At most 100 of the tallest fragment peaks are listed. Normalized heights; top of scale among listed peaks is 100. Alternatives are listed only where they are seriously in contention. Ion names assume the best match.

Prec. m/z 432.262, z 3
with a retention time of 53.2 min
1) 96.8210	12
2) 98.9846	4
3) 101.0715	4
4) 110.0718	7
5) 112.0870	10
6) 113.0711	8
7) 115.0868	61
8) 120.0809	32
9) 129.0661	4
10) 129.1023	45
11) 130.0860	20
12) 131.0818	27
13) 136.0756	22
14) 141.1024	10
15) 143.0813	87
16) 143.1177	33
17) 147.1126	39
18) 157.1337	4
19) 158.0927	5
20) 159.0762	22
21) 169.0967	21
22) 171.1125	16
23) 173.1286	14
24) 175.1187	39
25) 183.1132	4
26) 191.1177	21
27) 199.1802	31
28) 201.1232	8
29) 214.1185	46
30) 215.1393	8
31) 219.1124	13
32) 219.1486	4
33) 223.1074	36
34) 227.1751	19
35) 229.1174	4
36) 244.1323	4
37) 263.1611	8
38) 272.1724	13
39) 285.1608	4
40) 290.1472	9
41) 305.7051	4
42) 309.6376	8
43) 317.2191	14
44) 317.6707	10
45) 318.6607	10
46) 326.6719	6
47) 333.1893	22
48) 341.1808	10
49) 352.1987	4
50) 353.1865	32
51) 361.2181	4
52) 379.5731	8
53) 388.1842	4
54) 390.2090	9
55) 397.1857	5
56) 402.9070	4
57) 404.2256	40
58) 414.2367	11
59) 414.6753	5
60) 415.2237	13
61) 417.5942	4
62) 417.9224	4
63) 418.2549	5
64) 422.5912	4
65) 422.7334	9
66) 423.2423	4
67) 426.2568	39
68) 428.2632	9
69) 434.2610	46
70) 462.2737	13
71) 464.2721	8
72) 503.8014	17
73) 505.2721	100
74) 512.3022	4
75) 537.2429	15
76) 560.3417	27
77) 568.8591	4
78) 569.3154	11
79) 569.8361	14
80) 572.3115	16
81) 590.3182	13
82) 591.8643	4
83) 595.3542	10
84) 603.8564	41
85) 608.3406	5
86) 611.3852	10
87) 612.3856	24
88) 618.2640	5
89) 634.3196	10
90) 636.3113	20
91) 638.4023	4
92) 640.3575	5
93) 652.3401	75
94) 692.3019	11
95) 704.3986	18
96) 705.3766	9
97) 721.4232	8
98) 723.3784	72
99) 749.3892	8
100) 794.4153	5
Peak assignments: 112.09 Imm-R-NH3; 131.08 a2; 158.09 y1-NH3; 159.08 b2; 175.12 y1; 263.16 b5++; 272.17 y2; 285.16 y5-NH3++; 379.57 y10+++; 426.26 p-H2O+++; 428.26 b4; 434.26 b9++; 503.80 b10-NH3++; 512.30 b10++; 560.34 y10-NH3++; 568.86 y10++; 569.32 y5-NH3; 603.86 y11-NH3++; 638.40 b6; 640.36 y6-NH3
Peptide candidates: {"ASLRPIAGTRPR": "99%"}
Modifications: none | Matched intensity: 20% | Cleavages seen: 7 of 11 | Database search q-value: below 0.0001 | Order taken from the database: A1-S2, L3-R4, A7-T9

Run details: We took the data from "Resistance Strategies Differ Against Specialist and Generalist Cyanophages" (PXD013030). Proteins were subjected to digestion with trypsin. Mass spectrometer: Q Exactive. Fragmentation method: HCD.